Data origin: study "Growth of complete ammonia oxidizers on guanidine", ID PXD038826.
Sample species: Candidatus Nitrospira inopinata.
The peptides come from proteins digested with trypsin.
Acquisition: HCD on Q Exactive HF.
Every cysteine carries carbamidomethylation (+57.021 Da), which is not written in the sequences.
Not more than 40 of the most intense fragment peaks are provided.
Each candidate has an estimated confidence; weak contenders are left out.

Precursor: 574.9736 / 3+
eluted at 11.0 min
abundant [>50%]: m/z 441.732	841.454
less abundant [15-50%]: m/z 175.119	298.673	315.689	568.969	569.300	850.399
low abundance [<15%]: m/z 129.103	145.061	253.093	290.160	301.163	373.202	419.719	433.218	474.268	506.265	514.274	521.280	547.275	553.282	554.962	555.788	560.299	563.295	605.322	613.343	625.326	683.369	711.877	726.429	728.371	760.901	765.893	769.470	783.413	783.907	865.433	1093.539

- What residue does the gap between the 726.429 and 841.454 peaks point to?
  Here the gap is 115.025, a match for aspartate (D) with its residue mass of 115.027.

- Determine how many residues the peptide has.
  Residues: 16.

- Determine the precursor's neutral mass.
  1721.899 Da [(m/z − 1.00728) × 3].

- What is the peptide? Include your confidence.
  1) SGRGGVVIDHDRPTTR (confidence 99%)

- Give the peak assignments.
  y1 (175.119), y4 (474.268), y5(2+) (315.689), y6(2+) (373.202), y7(2+) (441.732), y9(2+) (555.788), y10(2+) (605.322), y12(2+) (683.369), y13(2+) (711.877), b2 (145.061), b3 (301.163), b6 (514.274), b7 (613.343), b8 (726.429), b9 (841.454), b11 (1093.539), b11(2+) (547.275), b12(2+) (625.326), y6-17 (728.371), y7-17 (865.433), y7-17(2+) (433.218), b15-18(2+) (765.893), precursor-18(3+) (568.969), precursor-17(3+) (569.300), internal DH (253.093)

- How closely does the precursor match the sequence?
  The theoretical value, m/z 574.9713, yields a relative error of +4.0 ppm.

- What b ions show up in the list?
  b2, b3, b6, b7, b8, b9, b11 and b12.

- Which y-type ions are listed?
  y1, y4, y5, y6, y7, y9, y10, y12 and y13.

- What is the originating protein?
  D-beta-D-heptose 7-phosphate kinase, domain I of bifunctional protein HldE (rfaEa, A0A0S4KTQ1), residues 125 to 140.